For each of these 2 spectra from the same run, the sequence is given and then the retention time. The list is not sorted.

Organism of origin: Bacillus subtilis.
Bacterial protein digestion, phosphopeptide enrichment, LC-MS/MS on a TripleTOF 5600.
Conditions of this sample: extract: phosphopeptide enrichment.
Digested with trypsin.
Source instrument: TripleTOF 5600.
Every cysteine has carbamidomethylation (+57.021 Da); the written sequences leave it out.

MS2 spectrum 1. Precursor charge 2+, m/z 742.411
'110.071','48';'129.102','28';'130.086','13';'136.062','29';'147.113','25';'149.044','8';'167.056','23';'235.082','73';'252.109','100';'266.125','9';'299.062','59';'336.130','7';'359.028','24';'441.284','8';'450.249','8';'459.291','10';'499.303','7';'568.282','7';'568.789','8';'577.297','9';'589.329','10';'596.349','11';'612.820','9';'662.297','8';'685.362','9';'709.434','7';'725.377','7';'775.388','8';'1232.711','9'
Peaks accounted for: 147.113 y1 +K; 459.291 y4 +QAL; 596.349 y5 +H; 709.434 y6 +L; 1232.711 y11; 252.109 b2 +NH; 662.297 b6; 775.388 b7 +L; 577.297 b10^2 +LHQ; 612.820 b11^2 +A; 129.102 y1-H2O; 130.086 y1-NH3; 441.284 y4-H2O; 235.082 b2-NH3; 336.130 b3-NH3; 568.282 b10-H2O^2; 568.789 b10-NH3^2; 266.125 internal HQ; 450.249 internal LHQA; 110.071 immonium H
Rank 1: NHTATHLLHQALK (99%)
Eluted at 32.4 min

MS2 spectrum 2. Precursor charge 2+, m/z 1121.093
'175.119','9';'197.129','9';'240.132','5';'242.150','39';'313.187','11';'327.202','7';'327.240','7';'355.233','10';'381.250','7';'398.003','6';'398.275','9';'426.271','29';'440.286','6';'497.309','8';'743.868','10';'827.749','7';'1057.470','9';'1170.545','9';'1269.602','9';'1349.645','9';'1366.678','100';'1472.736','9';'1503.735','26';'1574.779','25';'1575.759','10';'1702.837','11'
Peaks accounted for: 175.119 y1 +R; 1057.470 y8; 1170.545 y9 +L; 1366.678 y11 +PV; 1503.735 y12 +H; 1574.779 y13 +A; 1702.837 y14 +Q; 242.150 b3 +AAV; 355.233 b4 +L; 426.271 b5 +A; 1349.645 y11-NH3; 327.240 a4; 398.275 a5; 197.129 internal PV; 313.187 internal ALQ; 327.202 internal VLN
Rank 1: AAVLALQAHPVLNSFYQNER (99%)
Eluted at 55.6 min